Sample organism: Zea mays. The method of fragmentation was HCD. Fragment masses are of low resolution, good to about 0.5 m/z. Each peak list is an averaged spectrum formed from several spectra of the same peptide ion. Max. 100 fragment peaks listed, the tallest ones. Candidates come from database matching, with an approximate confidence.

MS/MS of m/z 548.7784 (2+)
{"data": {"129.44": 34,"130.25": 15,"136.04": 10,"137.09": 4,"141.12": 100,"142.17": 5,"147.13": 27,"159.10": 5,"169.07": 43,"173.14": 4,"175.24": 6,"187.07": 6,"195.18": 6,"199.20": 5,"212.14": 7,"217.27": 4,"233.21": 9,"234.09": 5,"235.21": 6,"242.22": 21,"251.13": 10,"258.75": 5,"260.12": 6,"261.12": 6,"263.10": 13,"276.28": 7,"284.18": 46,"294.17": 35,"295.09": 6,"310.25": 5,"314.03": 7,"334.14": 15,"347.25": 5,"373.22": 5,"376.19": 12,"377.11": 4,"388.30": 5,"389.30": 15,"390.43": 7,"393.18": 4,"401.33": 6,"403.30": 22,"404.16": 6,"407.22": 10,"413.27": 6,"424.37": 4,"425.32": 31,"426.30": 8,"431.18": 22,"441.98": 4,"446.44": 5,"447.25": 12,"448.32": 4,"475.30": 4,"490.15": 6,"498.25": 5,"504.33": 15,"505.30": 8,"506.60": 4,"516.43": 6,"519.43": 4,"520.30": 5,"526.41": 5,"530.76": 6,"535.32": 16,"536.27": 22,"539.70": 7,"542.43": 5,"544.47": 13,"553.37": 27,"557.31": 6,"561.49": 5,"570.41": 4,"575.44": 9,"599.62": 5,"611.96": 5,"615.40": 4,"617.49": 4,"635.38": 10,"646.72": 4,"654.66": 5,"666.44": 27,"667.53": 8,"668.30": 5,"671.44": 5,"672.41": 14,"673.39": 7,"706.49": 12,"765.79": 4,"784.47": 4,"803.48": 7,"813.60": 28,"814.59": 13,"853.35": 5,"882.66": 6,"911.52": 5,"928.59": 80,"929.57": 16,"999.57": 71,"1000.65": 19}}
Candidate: PADFIQMFK
Match confidence: confident, 99%
Elemental formula: C52H77N11O13S; Backbone bonds with an ion: 8 of 8
Fragment ions:
a(2) 141.12
y(1) 147.13
b(2) 169.07
y(2)-H2O 276.28
b(3) 284.18
y(2) 294.17
a(4) 403.30
y(3)-H2O or y(6)++ 407.22
b(4)-H2O 413.27
y(3) 425.32
y(3) isotope 426.30
b(4) 431.18
b(5)-H2O 526.41
y(4)-H2O 535.32
y(4)-NH3 536.27
b(5) 544.47
y(4) 553.37
y(5) 666.44
y(5) isotope 667.53
b(6) 672.41
b(6) isotope 673.39
b(7) 803.48
y(6) 813.60
y(6) isotope 814.59
y(7)-NH3 911.52
y(7) 928.59
y(7) isotope 929.57
y(8) 999.57
y(8) isotope 1000.65